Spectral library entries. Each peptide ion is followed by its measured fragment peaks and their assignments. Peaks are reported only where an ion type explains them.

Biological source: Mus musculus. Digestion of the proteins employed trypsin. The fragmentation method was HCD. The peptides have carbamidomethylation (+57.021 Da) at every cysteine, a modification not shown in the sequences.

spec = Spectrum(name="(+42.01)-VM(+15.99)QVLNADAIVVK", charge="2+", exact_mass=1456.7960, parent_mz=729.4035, ms2=[
    (101.071,23,"imm. Q"),
    (114.091,29,"a1"),
    (129.102,100,"y1-H2O"),
    (130.086,39,"y1-NH3"),
    (147.113,76,"y1"),
    (225.123,27,"b2-CH4SO"),
    (246.181,37,"y2"),
    (271.110,84,"b2-H2O"),
    (289.121,56,"b2"),
    (345.247,26,"y3"),
    (399.168,25,"b3-H2O"),
    (417.179,51,"b3"),
    (498.233,22,"b4-H2O"),
    (516.249,29,"b4"),
    (829.484,43,"y8"),
    (942.562,73,"y9"),
    (1041.631,37,"y10"),
    (1169.687,34,"y11")
])
Estimated probability: 0.85